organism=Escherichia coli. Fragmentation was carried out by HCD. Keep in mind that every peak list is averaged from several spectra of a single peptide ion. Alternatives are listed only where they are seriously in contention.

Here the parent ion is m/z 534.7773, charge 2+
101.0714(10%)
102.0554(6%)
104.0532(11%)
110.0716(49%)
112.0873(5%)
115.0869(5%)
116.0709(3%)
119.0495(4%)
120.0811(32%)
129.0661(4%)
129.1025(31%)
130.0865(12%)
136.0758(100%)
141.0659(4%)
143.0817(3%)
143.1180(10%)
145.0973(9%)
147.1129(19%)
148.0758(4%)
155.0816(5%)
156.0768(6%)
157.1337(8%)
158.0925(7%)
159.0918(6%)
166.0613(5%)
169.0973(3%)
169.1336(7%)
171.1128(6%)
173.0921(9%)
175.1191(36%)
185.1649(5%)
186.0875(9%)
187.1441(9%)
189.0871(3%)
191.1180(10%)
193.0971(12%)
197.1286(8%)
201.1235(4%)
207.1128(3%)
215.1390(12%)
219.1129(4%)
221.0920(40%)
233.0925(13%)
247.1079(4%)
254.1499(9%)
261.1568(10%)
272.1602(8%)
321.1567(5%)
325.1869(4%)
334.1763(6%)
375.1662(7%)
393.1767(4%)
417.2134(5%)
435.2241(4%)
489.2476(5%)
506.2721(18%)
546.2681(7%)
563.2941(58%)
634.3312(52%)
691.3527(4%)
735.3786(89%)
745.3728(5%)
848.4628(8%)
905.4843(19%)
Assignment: YGITAGPAYR
Match confidence: confident
Lower-ranked matches: none close
Elemental formula: C49H73N13O14
Monoisotopic mass: 1067.5400 Da
Backbone bonds with an ion: 5 of 9
Protein: Outer membrane protein X (ompX, P0A917)
Residues: 86-95
Taxon: Escherichia coli
Order not shown by the fragments: A5-Y9
Peak assignments:
101.0714(10%) internal-AG-CO
102.0554(6%) ?
104.0532(11%) ?
110.0716(49%) ?
112.0873(5%) immonium R-NH3
115.0869(5%) ?
116.0709(3%) ?
119.0495(4%) ?
120.0811(32%) ?
129.0661(4%) internal-AG
129.1025(31%) ?
130.0865(12%) ?
136.0758(100%) immonium Y
141.0659(4%) ?
143.0817(3%) ?
143.1180(10%) internal-GI-CO
145.0973(9%) internal-TA-CO
147.1129(19%) ?
148.0758(4%) ?
155.0816(5%) internal-GP
156.0768(6%) ?
157.1337(8%) ?
158.0925(7%) y1-NH3
159.0918(6%) ?
166.0613(5%) ?
169.0973(3%) internal-PA
169.1336(7%) ?
171.1128(6%) internal-GI
173.0921(9%) internal-TA
175.1191(36%) y1
185.1649(5%) ?
186.0875(9%) ?
187.1441(9%) internal-IT-CO
189.0871(3%) ?
191.1180(10%) ?
193.0971(12%) a2
197.1286(8%) internal-IT-H2O
201.1235(4%) ?
207.1128(3%) ?
215.1390(12%) internal-IT
219.1129(4%) ?
221.0920(40%) b2
233.0925(13%) ?
247.1079(4%) ?
254.1499(9%) internal-GIT-H2O
261.1568(10%) ?
272.1602(8%) internal-GIT
321.1567(5%) y2-NH3
325.1869(4%) ?
334.1763(6%) b3
375.1662(7%) ?
393.1767(4%) ?
417.2134(5%) b4-H2O
435.2241(4%) b4
489.2476(5%) y4-NH3
506.2721(18%) ?
546.2681(7%) y5-NH3
563.2941(58%) ?
634.3312(52%) y6
691.3527(4%) ?
735.3786(89%) y7
745.3728(5%) ?
848.4628(8%) y8
905.4843(19%) y9